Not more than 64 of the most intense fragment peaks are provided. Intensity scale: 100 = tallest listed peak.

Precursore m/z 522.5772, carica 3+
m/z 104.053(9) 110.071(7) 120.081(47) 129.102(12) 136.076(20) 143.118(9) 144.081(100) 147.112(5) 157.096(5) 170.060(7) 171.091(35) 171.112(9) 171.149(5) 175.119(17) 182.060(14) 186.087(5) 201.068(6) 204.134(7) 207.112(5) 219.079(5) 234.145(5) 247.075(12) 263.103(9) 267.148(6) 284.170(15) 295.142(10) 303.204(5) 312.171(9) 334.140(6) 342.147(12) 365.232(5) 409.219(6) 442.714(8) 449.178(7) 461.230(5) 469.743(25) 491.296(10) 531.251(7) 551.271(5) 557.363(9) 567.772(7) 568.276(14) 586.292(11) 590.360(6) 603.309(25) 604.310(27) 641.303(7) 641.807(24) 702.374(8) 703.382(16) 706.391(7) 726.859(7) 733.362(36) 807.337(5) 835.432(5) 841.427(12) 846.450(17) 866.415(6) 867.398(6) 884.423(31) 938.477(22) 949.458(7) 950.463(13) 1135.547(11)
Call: MDFAYPGSANSLHR
Confidence: fairly confident, 90%
Elemental formula: C68H100N20O21S
Monoisotopic mass: 1564.7093 Da
Explained intensity: 23%
Bonds covered: 5 of 13
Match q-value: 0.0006
Protein match: Integrin beta-4 (Itgb4, A2A863)
Measured neutral mass: 1564.710 Da
Order not shown by the fragments: M1-D2, F3-A4, G7-H13
Fragment ions: imm. M (104.05), imm. H (110.07), imm. F (120.08), imm. Y (136.08), y1 (175.12), a2 (219.08), b2 (247.08), internal-DFA (334.14), y9-17(2+) (461.23), y9(2+) (469.74), y10(2+) (551.27), y8 (841.43), y9 (938.48)

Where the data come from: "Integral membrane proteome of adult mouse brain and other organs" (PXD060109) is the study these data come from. The biological material was derived from Mus musculus. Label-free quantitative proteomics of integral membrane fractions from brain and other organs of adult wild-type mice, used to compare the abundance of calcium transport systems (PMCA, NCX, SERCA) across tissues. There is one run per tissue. The sample: genotype: wild type; material: intestine; extract: integral membrane fraction (carbonate-extracted); time: adult. Digestion enzyme: trypsin.